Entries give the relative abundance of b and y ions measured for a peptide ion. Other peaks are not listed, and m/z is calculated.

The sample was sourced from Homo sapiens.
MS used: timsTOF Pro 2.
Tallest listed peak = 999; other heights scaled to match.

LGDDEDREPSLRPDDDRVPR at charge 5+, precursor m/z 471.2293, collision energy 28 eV
* 321.688  999 "y_5²⁺"
* 379.201  444 "y_6²⁺"
* 801.337  299 "b_7"
* 264.174  291 "y_4²⁺"
* 436.715  275 "y_7²⁺"
* 485.241  236 "y_8²⁺"
* 371.240  201 "y_3"
* 401.172  169 "b_7²⁺"
* 642.368  169 "y_5"
* 272.172  165 "y_2"
* 663.350  157 "y_11²⁺"
* 711.876  145 "y_12²⁺"
* 776.397  145 "y_13²⁺"
* 401.167  134 "b_4"
* 619.834  130 "y_10²⁺"
* 645.236  126 "b_6"
* 757.395  110 "y_6"
* 527.341  102 "y_4"
* 969.475  43 "y_8"

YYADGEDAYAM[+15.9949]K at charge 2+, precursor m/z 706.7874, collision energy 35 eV
* 327.134  999 "b_2"
* 365.185  699 "y_3"
* 714.313  590 "y_6"
* 528.249  509 "y_4"
* 513.198  472 "b_4"
* 599.286  454 "y_5"
* 398.171  427 "b_3"
* 1249.504  418 "y_11"
* 294.148  372 "y_2"
* 1086.441  300 "y_10"
* 814.289  227 "b_7"
* 885.326  227 "b_8"
* 900.377  227 "y_8"
* 1048.389  227 "b_9"
* 843.355  209 "y_7"
* 1015.404  209 "y_9"

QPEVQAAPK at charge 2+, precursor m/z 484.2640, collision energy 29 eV
* 742.409  999 "y_7"
* 315.203  872 "y_3"
* 244.166  760 "y_2"
* 514.298  703 "y_5"
* 226.119  619 "b_2"
* 613.367  563 "y_6"
* 454.230  535 "b_4"
* 386.240  394 "y_4"
* 839.462  366 "y_8"
* 821.415  324 "b_8"

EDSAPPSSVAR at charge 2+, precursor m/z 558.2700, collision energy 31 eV
* 713.394  999 "y_7"
* 616.341  418 "y_6"
* 432.257  291 "y_4"
* 784.431  260 "y_8"
* 332.109  200 "b_3"
* 245.077  188 "b_2"
* 246.156  133 "y_2"
* 403.146  133 "b_4"
* 870.384  91 "b_9"
* 519.289  73 "y_5"
* 871.463  73 "y_9"

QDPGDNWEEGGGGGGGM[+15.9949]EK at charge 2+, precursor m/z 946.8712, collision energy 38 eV
* 813.316  999 "b_7"
* 513.194  979 "b_5"
* 1080.426  862 "y_12"
* 708.298  509 "y_8"
* 942.359  235 "b_8"
* 398.167  215 "b_4"
* 651.277  215 "y_7"
* 822.341  196 "y_10"
* 1266.505  196 "y_13"

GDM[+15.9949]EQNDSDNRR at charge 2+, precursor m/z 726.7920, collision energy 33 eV
* 647.322  999 "y_5"
* 445.263  919 "y_3"
* 560.290  519 "y_4"
* 762.349  400 "y_6"
* 876.392  400 "y_7"

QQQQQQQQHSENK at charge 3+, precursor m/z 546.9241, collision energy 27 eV
* 499.736  999 "y_8²⁺"
* 614.289  952 "y_5"
* 385.183  635 "b_3"
* 641.300  623 "b_5"
* 563.765  588 "y_9²⁺"
* 257.124  540 "b_2"
* 435.707  482 "y_7²⁺"
* 513.242  482 "b_4"
* 261.156  458 "y_2"
* 691.824  423 "y_11²⁺"
* 742.348  294 "y_6"
* 477.230  235 "y_4"
* 998.465  118 "y_8"

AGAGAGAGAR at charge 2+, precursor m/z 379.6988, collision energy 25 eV
* 559.295  999 "y_7"
* 513.242  802 "b_8"
* 431.236  741 "y_5"
* 303.178  666 "y_3"
* 502.273  666 "y_6"
* 374.215  636 "y_4"
* 630.332  605 "y_8"
* 385.183  333 "b_6"
* 687.353  151 "y_9"